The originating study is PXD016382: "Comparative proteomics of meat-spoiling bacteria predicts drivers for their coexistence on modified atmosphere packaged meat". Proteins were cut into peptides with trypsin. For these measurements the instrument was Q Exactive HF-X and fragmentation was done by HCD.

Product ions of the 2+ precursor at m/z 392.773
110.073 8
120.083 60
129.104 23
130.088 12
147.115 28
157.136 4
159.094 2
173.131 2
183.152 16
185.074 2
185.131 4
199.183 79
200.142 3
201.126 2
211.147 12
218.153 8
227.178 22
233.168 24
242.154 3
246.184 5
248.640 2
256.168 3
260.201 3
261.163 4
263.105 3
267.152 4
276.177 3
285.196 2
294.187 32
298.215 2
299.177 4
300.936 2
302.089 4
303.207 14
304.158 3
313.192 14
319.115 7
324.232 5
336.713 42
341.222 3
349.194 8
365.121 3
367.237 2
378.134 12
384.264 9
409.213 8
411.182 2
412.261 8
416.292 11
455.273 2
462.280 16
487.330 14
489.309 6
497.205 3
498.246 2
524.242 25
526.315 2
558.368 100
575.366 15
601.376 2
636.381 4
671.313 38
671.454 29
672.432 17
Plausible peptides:
#1 LLAALGVK | almost certain
Modifications: none; Molecular formula: C37H69N9O9; Calculated monoisotopic mass: 783.5218 Da; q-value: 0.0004; Observed mass: 783.531 Da
Fragment annotation:
mz,ion
147.12,y1
246.18,y2
303.21,y3
416.29,y4
487.33,y5
558.37,y6
671.45,y7
227.18,b2
298.22,b3
129.10,y1-H2O
130.09,y1-NH3
285.20,y3-H2O
199.18,a2
242.15,internal ALG
256.17,internal LAA
313.19,internal AALG
341.22,internal ALGV
Further peaks fit a co-eluting peptide: LPIIMAK (2+, m/z 393.26): b2 211.15, y2 218.15, b3 324.23, y3 349.19, y4 462.28, y5 575.37